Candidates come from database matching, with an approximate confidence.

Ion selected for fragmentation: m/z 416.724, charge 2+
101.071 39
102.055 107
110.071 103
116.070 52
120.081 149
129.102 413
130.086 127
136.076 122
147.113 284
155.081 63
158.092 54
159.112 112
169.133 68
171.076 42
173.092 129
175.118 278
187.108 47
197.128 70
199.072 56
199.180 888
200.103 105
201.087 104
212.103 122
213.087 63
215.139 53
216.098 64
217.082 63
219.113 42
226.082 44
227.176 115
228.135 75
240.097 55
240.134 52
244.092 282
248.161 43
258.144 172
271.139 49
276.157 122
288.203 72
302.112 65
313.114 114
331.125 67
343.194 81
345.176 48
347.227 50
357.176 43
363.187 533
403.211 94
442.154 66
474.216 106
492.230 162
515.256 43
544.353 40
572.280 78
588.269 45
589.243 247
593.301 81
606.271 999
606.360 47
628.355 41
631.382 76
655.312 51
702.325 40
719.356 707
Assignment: LLNESEK
Assignment confidence: probable, 95%
Mods: none | Calculated mass: 831.4338 Da | Share of listed intensity explained: 67% | Bonds covered: 6 of 6 | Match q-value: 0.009 | Precursor neutral mass: 831.433 Da
Ions assigned:
- y5, 606.271
- a2, 199.180
- y6, 719.356
- y3, 363.187
- y1-H2O, 129.102
- y1, 147.113
- internal NE, 244.092
- y5-NH3, 589.243
- y2-H2O, 258.144
- y4, 492.230
- y1-NH3, 130.086
- y2, 276.157
- b2, 227.176
- internal NES-H2O, 313.114
- E immonium, 102.055
- y4-H2O, 474.216
- internal LN, 228.135
- internal NES, 331.125
- internal NE-CO, 216.098
- internal ES, 217.082
- internal ES-H2O, 199.072
- y3-H2O, 345.176
- y5-H2O, 588.269
- internal NE-H2O, 226.082
- internal LNE, 357.176
- y6-NH3, 702.325

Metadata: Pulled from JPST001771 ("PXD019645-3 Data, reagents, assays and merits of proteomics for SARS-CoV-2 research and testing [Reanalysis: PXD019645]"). Conditions of this sample: material: cells. The enzyme used for digestion was trypsin. Spectrometer: Orbitrap Fusion Lumos.